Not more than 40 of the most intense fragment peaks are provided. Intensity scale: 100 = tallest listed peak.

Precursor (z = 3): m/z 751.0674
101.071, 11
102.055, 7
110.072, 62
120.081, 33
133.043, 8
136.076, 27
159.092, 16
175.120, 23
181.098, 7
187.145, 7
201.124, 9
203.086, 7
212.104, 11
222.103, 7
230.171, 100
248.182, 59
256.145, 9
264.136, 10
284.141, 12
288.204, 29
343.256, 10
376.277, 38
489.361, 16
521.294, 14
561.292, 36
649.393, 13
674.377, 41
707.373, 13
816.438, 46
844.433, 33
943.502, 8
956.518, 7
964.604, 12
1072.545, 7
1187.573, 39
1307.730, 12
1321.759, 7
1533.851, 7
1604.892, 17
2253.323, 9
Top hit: (tmt)-AMEIPTTIQC(cam)DLC(cam)LK(tmt)
Certainty: 90%
Modifications: a TMT 6/10/11-plex tag on the N-terminus, carbamidomethylation on C10, carbamidomethylation on C13 and a TMT 6/10/11-plex tag on K15 | Formula: C91[13C]8H169N21[15N]2O29S3 | Precursor error: -1.1 ppm | Backbone bonds with an ion: 5 of 14 | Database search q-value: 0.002 | Measured neutral mass: 2250.180 Da | Order taken from the database: A1-E3, P5-L12
Labelled peaks: tag ion (230.17), b4 (674.38), y1 (376.28), b3 (561.29), y2 (489.36), y3 (649.39), imm(Q) (101.07), imm(C(cam)) (133.04), imm(E) (102.06)

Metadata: This sample is of Homo sapiens origin. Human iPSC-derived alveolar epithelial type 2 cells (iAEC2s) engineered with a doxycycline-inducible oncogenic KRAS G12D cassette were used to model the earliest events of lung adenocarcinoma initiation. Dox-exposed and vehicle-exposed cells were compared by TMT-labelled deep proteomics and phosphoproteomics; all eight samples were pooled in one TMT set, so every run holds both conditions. Recorded for this sample: strain: iPSC line with NKX2-1 GFP and SFTPC tdTomato reporters; material: iPSC-derived alveolar epithelial type 2 cells; genotype: doxycycline-inducible KRAS G12D in AAVS1; extract: whole proteome; tmt mix: doxycycline vs vehicle. Proteolytic enzyme: trypsin. These spectra were measured on Q Exactive HF-X. Fragment peaks have been charge-reduced to 1+ wherever their charge could be determined.